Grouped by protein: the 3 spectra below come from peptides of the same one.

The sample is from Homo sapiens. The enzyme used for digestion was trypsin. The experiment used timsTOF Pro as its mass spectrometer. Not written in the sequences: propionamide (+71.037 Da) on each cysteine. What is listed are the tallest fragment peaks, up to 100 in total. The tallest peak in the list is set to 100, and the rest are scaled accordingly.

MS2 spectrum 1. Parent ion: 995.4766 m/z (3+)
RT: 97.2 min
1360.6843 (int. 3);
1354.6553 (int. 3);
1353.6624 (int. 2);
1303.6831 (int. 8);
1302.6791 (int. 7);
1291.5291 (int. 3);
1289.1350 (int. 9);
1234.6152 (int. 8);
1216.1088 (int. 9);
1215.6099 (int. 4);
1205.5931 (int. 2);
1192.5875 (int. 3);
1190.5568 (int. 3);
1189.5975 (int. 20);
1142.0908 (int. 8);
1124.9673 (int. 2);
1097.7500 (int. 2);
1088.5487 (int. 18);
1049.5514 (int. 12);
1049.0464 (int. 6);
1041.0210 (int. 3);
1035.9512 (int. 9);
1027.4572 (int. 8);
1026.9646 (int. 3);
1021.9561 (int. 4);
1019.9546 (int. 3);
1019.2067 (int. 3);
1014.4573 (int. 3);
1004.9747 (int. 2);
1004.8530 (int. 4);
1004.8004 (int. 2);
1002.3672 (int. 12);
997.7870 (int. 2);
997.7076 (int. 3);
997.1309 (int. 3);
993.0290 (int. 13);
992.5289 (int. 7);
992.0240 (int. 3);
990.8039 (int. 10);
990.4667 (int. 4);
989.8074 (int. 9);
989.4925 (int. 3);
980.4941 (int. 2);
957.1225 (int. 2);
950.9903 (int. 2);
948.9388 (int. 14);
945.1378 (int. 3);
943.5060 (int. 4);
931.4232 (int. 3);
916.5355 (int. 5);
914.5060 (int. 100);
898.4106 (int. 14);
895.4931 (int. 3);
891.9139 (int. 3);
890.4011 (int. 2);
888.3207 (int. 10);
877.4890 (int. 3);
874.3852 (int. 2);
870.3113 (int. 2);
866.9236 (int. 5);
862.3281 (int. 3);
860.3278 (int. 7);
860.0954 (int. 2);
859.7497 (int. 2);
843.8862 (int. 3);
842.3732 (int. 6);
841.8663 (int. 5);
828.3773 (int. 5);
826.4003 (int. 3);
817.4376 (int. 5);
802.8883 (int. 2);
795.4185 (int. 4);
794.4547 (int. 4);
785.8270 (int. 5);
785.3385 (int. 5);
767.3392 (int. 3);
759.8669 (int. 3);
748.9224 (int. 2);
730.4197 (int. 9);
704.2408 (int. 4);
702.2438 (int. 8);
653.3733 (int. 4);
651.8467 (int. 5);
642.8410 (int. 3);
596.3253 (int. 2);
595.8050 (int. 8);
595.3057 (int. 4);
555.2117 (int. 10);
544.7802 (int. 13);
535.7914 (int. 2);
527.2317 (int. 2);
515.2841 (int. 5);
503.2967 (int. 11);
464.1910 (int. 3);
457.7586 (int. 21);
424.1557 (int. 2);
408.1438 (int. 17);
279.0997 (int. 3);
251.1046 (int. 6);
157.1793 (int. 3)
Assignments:
y5: 503.2967
y7: 730.4197
y8: 817.4376
y9: 914.5060
y9^2: 457.7586
y10: 1088.5487
y10^2: 544.7802
y11: 1189.5975
y11^2: 595.3057
y12: 1302.6791
y12^2: 651.8467
y17^2: 943.5060
y18^2: 992.0240
y19^2: 1049.0464
y20^2: 1142.0908
y21^2: 1215.6099
y22^2: 1289.1350
y23^2: 1353.6624
b2: 279.0997
b3: 408.1438
b4: 555.2117
b5: 702.2438
b6: 888.3207
b7: 1002.3672
b12^2: 785.3385
b13^2: 841.8663
b14^2: 898.4106
b15^2: 948.9388
b16^2: 1035.9512
y12-H2O^2: 642.8410
b6-H2O: 870.3113
b16-H2O^2: 1026.9646
b16-NH3^2: 1027.4572
a2: 251.1046
a6: 860.3278
p-NH3^3: 989.8074
internal EFM(ox): 424.1557
b13^2 13C: 842.3732
y19^2 13C: 1049.5514
y21^2 13C: 1216.1088
y12 13C: 1303.6831
Candidate sequences:
* DYEFM(ox)WNPHLGYILTCPSNLGTGLR (firm)

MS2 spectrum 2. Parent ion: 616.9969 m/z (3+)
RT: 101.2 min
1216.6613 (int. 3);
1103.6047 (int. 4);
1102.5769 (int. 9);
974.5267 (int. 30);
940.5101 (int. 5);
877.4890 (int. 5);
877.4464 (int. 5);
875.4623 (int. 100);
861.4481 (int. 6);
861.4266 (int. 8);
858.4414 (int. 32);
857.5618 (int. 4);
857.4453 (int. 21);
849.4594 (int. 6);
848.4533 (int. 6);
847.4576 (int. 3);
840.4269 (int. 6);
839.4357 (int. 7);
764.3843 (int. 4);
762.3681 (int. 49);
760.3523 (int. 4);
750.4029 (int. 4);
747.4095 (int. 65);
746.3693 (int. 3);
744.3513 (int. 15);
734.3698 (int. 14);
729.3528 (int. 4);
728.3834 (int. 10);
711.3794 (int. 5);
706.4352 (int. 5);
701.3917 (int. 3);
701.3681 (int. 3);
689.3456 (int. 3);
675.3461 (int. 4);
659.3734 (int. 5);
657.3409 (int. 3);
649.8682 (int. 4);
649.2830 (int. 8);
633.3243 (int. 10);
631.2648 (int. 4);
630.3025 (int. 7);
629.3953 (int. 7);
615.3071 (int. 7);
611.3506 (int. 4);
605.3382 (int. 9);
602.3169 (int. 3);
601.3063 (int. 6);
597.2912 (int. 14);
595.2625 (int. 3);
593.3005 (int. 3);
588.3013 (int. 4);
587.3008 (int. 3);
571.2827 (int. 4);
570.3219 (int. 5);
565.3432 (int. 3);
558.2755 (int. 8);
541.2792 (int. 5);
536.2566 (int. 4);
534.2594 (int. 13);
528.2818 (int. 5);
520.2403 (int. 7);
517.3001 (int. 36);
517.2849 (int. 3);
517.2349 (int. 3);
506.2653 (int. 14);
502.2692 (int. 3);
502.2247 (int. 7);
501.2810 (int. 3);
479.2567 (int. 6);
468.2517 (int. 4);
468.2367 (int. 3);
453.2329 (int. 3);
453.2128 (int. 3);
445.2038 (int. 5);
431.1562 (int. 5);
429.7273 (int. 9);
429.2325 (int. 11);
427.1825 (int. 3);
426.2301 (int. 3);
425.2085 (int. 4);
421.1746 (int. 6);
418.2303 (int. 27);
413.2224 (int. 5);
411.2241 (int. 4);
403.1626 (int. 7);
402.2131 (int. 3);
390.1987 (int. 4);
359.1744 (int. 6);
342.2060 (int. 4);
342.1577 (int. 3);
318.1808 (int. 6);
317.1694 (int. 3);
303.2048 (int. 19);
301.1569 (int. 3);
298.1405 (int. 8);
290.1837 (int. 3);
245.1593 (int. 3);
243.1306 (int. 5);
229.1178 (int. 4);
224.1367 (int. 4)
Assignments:
y3: 303.2048
y4: 418.2303
y5: 517.3001
y7: 747.4095
y11: 1216.6613
b3: 318.1808
b5: 534.2594
b6: 633.3243
b7: 762.3681
b8: 875.4623
b9: 974.5267
b10: 1102.5769
y8-NH3: 858.4414
y8-H2O^2: 429.2325
y8-NH3^2: 429.7273
y9-NH3^2: 479.2567
b6-H2O: 615.3071
b7-H2O: 744.3513
b8-H2O: 857.4453
a3: 290.1837
a5: 506.2653
a7: 734.3698
a8: 847.4576
internal EV: 229.1178
internal VEL: 342.2060
internal VQM: 359.1744
internal GFSE: 421.1746
Candidate sequences:
* LGFSEVELVQMVVDGVK (firm)

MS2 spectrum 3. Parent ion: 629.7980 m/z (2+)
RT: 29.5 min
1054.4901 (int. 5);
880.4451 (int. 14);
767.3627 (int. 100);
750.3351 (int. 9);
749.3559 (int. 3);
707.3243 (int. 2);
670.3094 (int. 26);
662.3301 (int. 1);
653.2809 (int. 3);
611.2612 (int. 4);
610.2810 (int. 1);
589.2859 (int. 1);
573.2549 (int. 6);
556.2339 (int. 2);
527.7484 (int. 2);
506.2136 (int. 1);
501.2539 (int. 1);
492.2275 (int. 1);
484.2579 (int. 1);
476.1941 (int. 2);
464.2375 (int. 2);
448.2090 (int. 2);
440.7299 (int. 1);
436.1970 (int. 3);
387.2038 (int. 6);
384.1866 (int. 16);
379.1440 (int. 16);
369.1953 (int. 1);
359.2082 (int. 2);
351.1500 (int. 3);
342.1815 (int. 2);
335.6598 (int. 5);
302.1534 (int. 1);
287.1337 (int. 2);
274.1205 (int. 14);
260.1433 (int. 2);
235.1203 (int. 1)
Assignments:
y3: 436.1970
y4: 573.2549
y5: 670.3094
y5^2: 335.6598
y6: 767.3627
y6^2: 384.1866
y7: 880.4451
y7^2: 440.7299
y8: 1054.4901
y8^2: 527.7484
b3: 379.1440
b4: 492.2275
b5: 589.2859
y4-NH3: 556.2339
y5-NH3: 653.2809
y6-H2O: 749.3559
y6-NH3: 750.3351
a3: 351.1500
internal PH: 235.1203
Candidate sequences:
* GFCLPPHCSR (firm)

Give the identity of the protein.
Creatine kinase B-type (CKB, P12277).

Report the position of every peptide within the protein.
GFCLPPHCSR (139-148), DYEFMWNPHLGYILTCPSNLGTGLR (268-292), LGFSEVELVQMVVDGVK (342-358).

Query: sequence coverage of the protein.
52 of 381 residues covered (14%).